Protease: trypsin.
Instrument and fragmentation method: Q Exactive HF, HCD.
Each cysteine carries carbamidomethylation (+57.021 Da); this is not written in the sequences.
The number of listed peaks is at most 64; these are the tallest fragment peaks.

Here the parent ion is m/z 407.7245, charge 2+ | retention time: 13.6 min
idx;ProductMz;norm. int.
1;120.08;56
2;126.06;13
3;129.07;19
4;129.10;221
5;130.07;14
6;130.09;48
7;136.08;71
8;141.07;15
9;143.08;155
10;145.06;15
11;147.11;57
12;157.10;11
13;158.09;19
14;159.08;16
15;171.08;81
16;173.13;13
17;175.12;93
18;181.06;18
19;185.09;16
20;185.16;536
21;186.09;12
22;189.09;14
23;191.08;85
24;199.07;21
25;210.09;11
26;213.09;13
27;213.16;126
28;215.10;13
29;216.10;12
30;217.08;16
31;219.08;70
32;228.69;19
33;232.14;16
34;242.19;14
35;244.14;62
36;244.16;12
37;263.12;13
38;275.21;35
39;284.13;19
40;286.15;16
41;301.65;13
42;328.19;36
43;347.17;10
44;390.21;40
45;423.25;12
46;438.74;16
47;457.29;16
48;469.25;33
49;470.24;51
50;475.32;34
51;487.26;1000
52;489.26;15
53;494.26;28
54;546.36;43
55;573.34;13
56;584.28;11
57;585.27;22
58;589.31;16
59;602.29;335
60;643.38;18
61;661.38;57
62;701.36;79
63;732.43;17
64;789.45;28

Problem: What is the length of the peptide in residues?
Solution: 7 residues in total.

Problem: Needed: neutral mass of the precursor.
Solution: 813.434 Da, which is the difference m/z − 1.00728 multiplied by 2.

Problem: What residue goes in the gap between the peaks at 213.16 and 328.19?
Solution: Difference 115.03, in line with aspartate (D) (residue mass 115.03).

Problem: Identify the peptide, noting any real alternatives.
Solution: LVDPSQR - very high

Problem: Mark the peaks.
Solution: 487.26 [y4] | 185.16 [a2] | 602.29 [y5] | 213.16 [b2] | 175.12 [y1] | 701.36 [y6] | 244.14 [y4(2+)] | 470.24 [y4-17] | 390.21 [y3] | 328.19 [b3] | 469.25 [y4-18] | 494.26 [b5-18] | 158.09 [y1-17] | 185.09 [int. PS] | 286.15 [y2-17] | 301.65 [y5(2+)] | 215.10 [int. VD] | 213.09 [int. DP] | 216.10 [int. SQ] | 584.28 [y5-18] | 157.10 [int. PS-28]

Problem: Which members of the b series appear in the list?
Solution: b2 and b3.

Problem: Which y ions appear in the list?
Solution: y1, y3, y4, y5 and y6.

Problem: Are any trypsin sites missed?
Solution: There are none.